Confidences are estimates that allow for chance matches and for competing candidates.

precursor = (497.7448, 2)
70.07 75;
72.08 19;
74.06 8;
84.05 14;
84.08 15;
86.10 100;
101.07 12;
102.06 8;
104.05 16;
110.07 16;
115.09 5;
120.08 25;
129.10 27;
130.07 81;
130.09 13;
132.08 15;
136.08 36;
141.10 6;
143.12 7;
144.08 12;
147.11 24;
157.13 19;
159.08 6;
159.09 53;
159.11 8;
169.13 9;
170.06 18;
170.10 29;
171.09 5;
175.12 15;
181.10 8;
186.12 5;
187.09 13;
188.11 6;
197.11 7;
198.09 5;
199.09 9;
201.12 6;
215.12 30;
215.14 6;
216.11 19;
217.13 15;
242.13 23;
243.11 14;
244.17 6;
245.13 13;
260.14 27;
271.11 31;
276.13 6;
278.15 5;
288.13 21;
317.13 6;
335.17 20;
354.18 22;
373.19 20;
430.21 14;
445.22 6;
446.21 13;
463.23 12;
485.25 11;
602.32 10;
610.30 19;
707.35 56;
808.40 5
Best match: WTPFQGMK
P(correct): 99%
Modifications: none | Molecular formula: C47H67N11O11S | Monoisotopic mass: 993.4742 Da | Matched intensity: 45% | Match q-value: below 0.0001 | Source protein: Multifunctional protein CAD (cad, A0A8C4HKD8) | Precursor neutral mass: 993.475 Da | Order not fixed by the main ion series: none
Fragment ions: 70.07 Imm-P, 707.35 y6, 159.09 Imm-W, 129.10 y1-H2O, 260.14 a2, 120.08 Imm-F, 147.11 y1, 354.18 y6 2+, 288.13 b2, 335.17 y3, 373.19 internal-PFQ, 610.30 y5, 104.05 Imm-M, 84.08 Imm-K-NH3, 430.21 internal-PFQG, 84.05 Imm-Q-NH3, 446.21 y4-NH3, 130.09 y1-NH3, 463.23 y4, 101.07 Imm-Q, 74.06 Imm-T, 317.13 internal-QGM, 445.22 y4-H2O, 278.15 y2, 808.40 y7

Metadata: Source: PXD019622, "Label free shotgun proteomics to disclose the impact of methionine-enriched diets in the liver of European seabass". The analysed material came from Dicentrarchus labrax. Protein cleavage by trypsin. The instrument used was Q Exactive.